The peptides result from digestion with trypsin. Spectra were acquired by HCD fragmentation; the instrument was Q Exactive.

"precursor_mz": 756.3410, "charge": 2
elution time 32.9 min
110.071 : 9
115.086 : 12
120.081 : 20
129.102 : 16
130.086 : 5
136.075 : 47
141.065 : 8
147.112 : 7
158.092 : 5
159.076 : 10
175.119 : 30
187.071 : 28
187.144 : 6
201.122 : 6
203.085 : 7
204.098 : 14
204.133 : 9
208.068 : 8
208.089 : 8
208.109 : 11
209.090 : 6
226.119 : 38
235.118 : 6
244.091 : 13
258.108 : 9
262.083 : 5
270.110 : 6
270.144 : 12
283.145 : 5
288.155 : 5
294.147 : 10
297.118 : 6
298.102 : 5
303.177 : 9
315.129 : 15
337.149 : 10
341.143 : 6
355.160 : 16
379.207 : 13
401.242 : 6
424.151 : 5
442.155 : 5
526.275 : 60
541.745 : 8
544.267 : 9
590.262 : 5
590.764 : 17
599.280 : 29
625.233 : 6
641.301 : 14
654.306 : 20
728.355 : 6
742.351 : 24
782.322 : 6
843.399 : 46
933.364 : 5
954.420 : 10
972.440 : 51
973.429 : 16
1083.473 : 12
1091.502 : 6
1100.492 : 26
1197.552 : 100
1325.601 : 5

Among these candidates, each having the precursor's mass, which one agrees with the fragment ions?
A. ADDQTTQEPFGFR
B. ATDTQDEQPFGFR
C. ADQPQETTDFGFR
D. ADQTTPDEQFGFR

C. Matched b and y ion counts: 5 for A, 3 for B, 13 for C and 8 for D.

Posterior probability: 99%
Peak identities: 120.081 is imm(F) | 158.092 is y1-17 | 159.076 is a2 | 175.119 is y1 | 187.071 is b2 | 226.119 is internal QP | 244.091 is internal DQ | 258.108 is internal QE | 297.118 is b3-18 | 298.102 is b3-17 | 315.129 is b3 | 337.149 is internal PQE-18 | 341.143 is internal DQP | 355.160 is internal PQE | 379.207 is y3 | 526.275 is y4 | 541.745 is y9-18(2+) | 590.764 is y10-17(2+) | 599.280 is y10(2+) | 641.301 is y5 | 654.306 is y11-18(2+) | 742.351 is y6 | 843.399 is y7 | 972.440 is y8 | 1083.473 is y9-17 | 1100.492 is y9 | 1197.552 is y10 | 1325.601 is y11